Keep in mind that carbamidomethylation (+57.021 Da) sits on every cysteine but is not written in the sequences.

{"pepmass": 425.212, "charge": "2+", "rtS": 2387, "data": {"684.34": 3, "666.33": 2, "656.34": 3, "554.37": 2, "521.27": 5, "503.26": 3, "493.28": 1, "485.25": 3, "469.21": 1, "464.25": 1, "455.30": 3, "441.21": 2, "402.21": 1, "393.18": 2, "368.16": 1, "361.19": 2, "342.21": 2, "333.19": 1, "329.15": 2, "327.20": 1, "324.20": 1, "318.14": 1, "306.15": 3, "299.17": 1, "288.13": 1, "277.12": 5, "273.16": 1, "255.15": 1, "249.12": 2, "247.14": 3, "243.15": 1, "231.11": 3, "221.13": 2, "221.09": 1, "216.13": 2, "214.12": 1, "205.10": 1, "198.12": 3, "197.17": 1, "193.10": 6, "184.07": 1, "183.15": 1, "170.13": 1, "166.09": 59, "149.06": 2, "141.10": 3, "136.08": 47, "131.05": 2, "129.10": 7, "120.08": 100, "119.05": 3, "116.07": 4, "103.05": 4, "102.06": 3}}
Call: KSTFGYF (0.95)
Modified residues: none | Monoisotopic mass: 848.4069 Da | Explained intensity: 80% | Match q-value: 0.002 | Stretches of unproven order: K1-S2, T3-F4
Interpreted peaks: 120.08 [imm. F], 136.08 [imm. Y], 166.09 [y1], 193.10 [internal-GY-28], 198.12 [b2-18], 205.10 [internal-FG], 216.13 [b2], 221.09 [internal-GY], 221.13 [internal-TF-28], 231.11 [internal-TF-18], 249.12 [internal-TF], 288.13 [internal-TFG-18], 299.17 [b3-18], 306.15 [internal-TFG], 329.15 [y2], 368.16 [y3-18], 393.18 [internal-STFG], 464.25 [b4], 469.21 [internal-TFGY], 493.28 [a5], 503.26 [b5-18], 521.27 [b5], 656.34 [a6], 666.33 [b6-18], 684.34 [b6]

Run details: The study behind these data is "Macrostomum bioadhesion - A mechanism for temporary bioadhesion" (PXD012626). The sample was sourced from Macrostomum lignano. Conditions of this sample: strain: DV1; material: tail tissue; extract: deglycosylated. Peptides were generated by digestion with Lys-N. Note that the data were acquired on Q Exactive with HCD fragmentation.